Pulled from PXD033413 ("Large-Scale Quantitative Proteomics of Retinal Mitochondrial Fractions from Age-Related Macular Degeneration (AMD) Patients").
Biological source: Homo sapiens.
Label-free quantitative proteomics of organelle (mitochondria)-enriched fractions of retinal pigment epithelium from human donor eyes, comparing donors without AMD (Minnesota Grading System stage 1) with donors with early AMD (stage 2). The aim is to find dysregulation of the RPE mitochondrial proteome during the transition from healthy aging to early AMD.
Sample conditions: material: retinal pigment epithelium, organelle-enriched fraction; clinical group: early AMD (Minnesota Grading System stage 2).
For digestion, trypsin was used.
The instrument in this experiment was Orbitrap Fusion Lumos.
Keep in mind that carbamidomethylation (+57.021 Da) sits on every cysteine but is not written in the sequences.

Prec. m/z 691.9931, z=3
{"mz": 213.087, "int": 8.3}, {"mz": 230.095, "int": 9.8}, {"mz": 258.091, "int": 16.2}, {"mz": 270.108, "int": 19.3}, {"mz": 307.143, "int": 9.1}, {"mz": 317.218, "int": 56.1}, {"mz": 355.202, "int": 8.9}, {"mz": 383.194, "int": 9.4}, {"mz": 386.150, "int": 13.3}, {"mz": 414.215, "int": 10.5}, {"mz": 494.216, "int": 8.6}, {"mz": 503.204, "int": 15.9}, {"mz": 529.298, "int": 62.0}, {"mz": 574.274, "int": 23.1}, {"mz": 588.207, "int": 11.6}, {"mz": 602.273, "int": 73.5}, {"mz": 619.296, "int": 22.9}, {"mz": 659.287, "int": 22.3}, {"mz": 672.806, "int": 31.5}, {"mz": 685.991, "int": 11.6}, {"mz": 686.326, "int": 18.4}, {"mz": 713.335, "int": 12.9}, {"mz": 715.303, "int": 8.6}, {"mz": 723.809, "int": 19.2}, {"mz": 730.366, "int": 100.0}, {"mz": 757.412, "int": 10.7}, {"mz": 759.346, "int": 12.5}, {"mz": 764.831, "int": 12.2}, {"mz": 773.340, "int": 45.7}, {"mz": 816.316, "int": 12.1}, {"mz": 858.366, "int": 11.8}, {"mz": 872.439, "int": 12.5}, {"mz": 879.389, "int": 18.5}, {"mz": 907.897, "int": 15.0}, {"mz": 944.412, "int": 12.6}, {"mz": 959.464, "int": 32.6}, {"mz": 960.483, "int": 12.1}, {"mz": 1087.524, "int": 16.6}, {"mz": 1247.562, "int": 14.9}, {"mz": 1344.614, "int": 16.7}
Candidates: {"RDCAVKPCQSDEVPDGIK": "almost certain"}
Mods: only the fixed ones
Molecular formula: C84H140N26O31S2
Share of listed intensity explained: 87%
Cleavages seen: 12 of 17
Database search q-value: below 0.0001
Protein: ERO1-like protein alpha (ERO1A, Q96HE7)
Taxon: Homo sapiens
Observed mass: 2072.957 Da
Order not shown by the fragments: R1-A4, P14-D15, I17-K18
Identified fragments:
int. PD	213.087
int. PC-CO	230.095
int. PC	258.091
int. PDG	270.108
y3	317.218
int. PDGI	383.194
int. PCQ	386.150
b7 2+	414.215
b4	503.204
y5	529.298
a5	574.274
int. PCQSD	588.207
b5	602.273
b11 2+	659.287
y12 2+	672.806
prec-H2O 3+	685.991
prec-NH3 3+	686.326
b6-NH3	713.335
b12-NH3 2+	715.303
b12 2+	723.809
b6	730.366
y7	757.412
b13-NH3 2+	764.831
b13 2+	773.340
y8	872.439
b15 2+	879.389
b16 2+	907.897
y9	959.464
y10	1087.524
y11	1247.562
y12	1344.614